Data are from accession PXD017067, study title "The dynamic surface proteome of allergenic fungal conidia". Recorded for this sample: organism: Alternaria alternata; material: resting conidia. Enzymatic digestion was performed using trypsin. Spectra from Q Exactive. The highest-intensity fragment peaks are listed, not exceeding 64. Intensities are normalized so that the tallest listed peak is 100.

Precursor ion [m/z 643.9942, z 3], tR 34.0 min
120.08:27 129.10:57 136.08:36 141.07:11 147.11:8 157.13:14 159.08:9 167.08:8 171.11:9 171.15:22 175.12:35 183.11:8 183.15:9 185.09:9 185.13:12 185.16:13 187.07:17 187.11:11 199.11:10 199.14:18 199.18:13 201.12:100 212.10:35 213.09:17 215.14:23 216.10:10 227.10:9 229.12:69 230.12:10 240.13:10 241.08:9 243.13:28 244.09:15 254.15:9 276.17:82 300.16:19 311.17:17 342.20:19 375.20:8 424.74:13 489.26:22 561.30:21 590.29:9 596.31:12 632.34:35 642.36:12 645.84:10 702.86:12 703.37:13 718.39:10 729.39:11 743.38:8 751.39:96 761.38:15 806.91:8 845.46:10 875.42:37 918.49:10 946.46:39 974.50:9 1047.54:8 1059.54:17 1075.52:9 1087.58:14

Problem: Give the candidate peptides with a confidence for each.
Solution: ADLEPNVVDEVRTGPYR
Estimated confidence: 99%

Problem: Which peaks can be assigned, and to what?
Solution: imm Y at 136.08; a2 at 159.08; y1 at 175.12; b2 at 187.07; b3 at 300.16; internal PNV at 311.17; y7 2+ at 424.74; y8 2+ at 489.26; y10 2+ at 596.31; y11 2+ at 645.84; y12 2+ at 702.86; y12 2+ isotope at 703.37; y13 2+ at 751.39; y14-H2O 2+ at 806.91; y9-NH3 at 1075.52

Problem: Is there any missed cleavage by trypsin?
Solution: 1 found, after R12.